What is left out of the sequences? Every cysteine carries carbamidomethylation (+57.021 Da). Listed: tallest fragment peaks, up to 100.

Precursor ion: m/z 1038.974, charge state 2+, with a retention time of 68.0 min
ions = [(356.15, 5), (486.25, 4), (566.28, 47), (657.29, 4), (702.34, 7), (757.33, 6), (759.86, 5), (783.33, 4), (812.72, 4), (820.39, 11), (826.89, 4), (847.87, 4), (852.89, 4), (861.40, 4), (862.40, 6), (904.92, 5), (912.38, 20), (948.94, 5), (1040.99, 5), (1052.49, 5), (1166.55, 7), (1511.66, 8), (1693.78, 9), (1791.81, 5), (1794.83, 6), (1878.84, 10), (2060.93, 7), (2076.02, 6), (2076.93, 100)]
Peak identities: precursor 2076.93, y5 566.28, y8 912.38, b7 820.39, b17-NH3 1878.84, b13 1511.66, b16^2 904.92, b16-NH3 1791.81, b15^2 861.40, y7 783.33, b15-NH3^2 852.89
Plausible peptides: {"KIDENGYMTIEGCPISSY": "fairly confident, 90%"}
Elemental formula: C89H137N21O32S2
Calculated monoisotopic mass: 2075.9180 Da
Matched intensity: 69%
Backbone bonds with an ion: 6 of 17
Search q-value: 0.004
Protein match: Virion protein (A0A6M4B745)

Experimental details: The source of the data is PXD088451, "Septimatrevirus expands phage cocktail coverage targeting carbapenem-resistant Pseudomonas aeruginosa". The protein sample was treated with trypsin for digestion. Instrument = timsTOF HT.